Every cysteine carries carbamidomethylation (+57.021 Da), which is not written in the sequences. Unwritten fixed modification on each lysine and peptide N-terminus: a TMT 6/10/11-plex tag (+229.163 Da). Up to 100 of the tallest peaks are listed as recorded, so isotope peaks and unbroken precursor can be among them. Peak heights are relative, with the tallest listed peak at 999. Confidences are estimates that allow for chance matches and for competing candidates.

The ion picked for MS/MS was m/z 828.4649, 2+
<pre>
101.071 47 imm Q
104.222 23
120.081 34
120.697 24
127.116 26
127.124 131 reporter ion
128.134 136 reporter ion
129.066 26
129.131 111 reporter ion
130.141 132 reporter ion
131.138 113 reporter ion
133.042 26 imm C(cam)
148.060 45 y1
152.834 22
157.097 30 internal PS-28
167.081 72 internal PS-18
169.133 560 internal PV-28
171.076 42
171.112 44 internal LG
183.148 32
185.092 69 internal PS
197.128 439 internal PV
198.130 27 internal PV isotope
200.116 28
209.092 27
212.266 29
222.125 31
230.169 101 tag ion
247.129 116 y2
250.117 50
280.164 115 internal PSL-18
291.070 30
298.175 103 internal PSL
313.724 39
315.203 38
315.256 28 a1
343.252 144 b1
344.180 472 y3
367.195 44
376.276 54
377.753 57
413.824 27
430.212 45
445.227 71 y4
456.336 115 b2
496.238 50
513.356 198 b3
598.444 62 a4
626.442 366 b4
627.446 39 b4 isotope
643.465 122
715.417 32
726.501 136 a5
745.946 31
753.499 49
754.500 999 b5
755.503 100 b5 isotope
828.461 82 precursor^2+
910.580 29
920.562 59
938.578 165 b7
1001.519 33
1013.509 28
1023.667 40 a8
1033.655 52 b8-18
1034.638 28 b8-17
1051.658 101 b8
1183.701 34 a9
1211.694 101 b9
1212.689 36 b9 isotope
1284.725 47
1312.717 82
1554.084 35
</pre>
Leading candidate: LLGLQPSLCTPVE, 99%
PTMs: only the fixed ones | Chemical formula: C71[13C]4H127N16[15N]O22S | Precursor error: -0.9 ppm | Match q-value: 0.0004 | Protein match: Dehydrogenase/reductase 13 (DHRS13, A0A8V1ANA9) | Neutral mass: 1654.915 Da

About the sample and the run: Species sampled: Gallus gallus. Conditions of this sample: strain: specific-pathogen-free chicken; material: bursa of Fabricius; fraction: 5. The protease used was trypsin. The instrument in this experiment was Q Exactive Plus; ions were fragmented by HCD.